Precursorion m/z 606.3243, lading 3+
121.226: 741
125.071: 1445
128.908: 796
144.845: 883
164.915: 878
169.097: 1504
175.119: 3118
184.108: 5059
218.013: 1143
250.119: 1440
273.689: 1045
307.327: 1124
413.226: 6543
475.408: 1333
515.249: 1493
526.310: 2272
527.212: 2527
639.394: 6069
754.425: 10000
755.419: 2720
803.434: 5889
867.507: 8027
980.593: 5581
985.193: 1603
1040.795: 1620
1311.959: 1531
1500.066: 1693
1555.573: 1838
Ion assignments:
- 175.119: y1 +R
- 413.226: y3 +TH
- 526.310: y4 +L
- 639.394: y5 +L
- 754.425: y6 +D
- 867.507: y7 +L
- 980.593: y8 +L
- 803.434: y15^2
- 184.108: a2
- 169.097: internal PA
- 527.212: internal PAGEGD
Likeliest peptide: NPPAGEGDVLLDLLTHR
Confidence in the match: 99%
Explained intensity: 71%; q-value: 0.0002; Measured neutral mass: 1815.951 Da; Order not shown by the fragments: N1-P2, P3-V9, T15-H16

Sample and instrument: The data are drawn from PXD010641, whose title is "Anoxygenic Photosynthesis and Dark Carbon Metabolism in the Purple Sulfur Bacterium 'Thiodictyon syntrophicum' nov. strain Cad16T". The sample material stems from Candidatus Thiodictyon syntrophicum str. Cad16. Recorded for this sample: strain: Cad16T; genome: GCA_002813775.1; material: cells from in situ dialysis bag culture; medium: autotrophic Pfennig's medium II; setting: Lake Cadagno chemocline, in situ. Digestion of the proteins employed trypsin. Spectra were recorded on Q Exactive using HCD fragmentation.